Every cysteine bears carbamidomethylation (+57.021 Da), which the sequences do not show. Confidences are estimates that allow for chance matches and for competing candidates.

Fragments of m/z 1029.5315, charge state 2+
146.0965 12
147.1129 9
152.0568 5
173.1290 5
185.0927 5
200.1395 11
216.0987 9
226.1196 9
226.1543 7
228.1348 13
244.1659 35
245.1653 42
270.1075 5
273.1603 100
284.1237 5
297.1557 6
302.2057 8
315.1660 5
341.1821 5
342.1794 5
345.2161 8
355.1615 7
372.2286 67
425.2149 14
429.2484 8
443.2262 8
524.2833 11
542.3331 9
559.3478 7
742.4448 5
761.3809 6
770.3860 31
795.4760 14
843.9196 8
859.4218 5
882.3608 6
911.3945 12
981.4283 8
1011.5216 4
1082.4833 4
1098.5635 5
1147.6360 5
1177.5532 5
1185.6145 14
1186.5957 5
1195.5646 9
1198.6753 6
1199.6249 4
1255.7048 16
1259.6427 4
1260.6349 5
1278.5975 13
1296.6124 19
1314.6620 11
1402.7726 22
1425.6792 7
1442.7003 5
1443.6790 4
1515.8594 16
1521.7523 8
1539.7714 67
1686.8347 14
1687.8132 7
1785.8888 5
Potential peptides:
  [Delta:H(2)C(2)]-VFVFPQESSTDHVTLTPK (good, 85%)
  none of these (speculative, 15%)
Intensity explained: 59%; Cleavages seen: 12 of 17; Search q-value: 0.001; Residues whose order the peaks leave open: V1-F2, S9-D11, H12-V13, T14-L15
Peaks accounted for: 147.11 = y1, 226.12 = PQ internal, 226.15 = y2-H2O, 244.17 = y2, 245.17 = a2, 273.16 = b2, 345.22 = y3, 355.16 = PQE internal, 372.23 = b3, 559.35 = y5, 761.38 = y14-H2O++, 770.39 = y14++, 795.48 = y7, 843.92 = y15++, 1098.56 = y10, 1185.61 = y11, 1314.66 = y12, 1425.68 = y13-NH3, 1442.70 = y13, 1521.75 = y14-H2O, 1539.77 = y14, 1686.83 = y15, 1785.89 = y16

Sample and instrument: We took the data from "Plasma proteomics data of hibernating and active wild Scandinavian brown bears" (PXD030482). The biological material was derived from Ursus arctos arctos. Conditions of this sample: material: blood plasma (EDTA); extract: 50K MWCO filter permeate. Proteolysis was carried out with trypsin. The instrument was Q Exactive HF, and the fragmentation method was HCD.